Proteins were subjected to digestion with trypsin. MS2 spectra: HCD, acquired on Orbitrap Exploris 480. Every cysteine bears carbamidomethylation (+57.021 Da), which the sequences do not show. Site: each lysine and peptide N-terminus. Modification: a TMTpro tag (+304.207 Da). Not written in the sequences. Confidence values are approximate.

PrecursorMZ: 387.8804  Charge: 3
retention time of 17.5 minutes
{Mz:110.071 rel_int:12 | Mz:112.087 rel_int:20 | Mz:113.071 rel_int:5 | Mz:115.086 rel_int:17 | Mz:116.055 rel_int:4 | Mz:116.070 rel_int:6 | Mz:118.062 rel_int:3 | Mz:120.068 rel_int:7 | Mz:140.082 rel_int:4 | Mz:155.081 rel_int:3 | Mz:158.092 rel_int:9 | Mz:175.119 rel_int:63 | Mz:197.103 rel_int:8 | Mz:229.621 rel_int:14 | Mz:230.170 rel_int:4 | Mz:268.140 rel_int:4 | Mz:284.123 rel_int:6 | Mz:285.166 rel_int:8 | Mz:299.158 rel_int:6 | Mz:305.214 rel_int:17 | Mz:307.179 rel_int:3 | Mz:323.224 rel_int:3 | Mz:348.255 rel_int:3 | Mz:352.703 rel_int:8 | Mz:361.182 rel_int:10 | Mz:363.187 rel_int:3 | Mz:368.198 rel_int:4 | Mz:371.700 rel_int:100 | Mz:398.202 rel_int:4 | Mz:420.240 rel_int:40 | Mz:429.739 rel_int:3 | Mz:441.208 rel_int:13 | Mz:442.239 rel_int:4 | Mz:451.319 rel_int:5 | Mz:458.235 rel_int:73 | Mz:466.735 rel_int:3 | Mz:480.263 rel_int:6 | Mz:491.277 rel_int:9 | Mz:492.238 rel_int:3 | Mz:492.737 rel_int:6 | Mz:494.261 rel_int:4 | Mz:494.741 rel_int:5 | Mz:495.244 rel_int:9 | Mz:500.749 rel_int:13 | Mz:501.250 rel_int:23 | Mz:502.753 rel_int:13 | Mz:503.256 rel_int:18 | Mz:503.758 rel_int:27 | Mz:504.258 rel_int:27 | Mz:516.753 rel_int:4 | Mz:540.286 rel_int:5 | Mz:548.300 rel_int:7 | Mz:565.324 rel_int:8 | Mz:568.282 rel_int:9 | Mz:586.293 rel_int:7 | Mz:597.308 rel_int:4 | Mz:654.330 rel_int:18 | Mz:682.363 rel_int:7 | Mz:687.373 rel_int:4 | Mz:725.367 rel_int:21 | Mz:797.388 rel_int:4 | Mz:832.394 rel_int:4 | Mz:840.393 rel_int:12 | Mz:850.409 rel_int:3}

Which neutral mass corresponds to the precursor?
1160.619 Da, i.e. (m/z − 1.00728) × 3.

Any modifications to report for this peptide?
No, there is none to report.

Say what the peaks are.
y(1) = 175.119 | y(3) = 361.182 | y(4) = 458.235 | y(4)^2+ = 229.621 | y(7)^2+ = 371.700 | b(1) = 420.240 | b(2) = 491.277 | b(3) = 548.300 | b(4)^2+ = 352.703 | b(6)^2+ = 429.739 | b(7)^2+ = 494.261 | y(1)-NH3 = 158.092 | y(4)-NH3 = 441.208 | y(5)-NH3 = 597.308 | y(5)-NH3^2+ = 299.158 | y(6)-NH3 = 654.330 | y(7)-NH3 = 725.367 | y(7)-NH3^2+ = 363.187 | b(4)-NH3 = 687.373 | internal-PG = 155.081 | internal-PGE = 284.123 | internal-AGR = 285.166 | imm R-NH3 = 112.087 | whole tag = 305.214

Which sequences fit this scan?
DAGRPGER, probability 0.99

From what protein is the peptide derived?
182 kDa tankyrase-1-binding protein (TNKS1BP1, Q9C0C2), residues 1015 to 1022.

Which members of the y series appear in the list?
y1, y3, y4 and y7.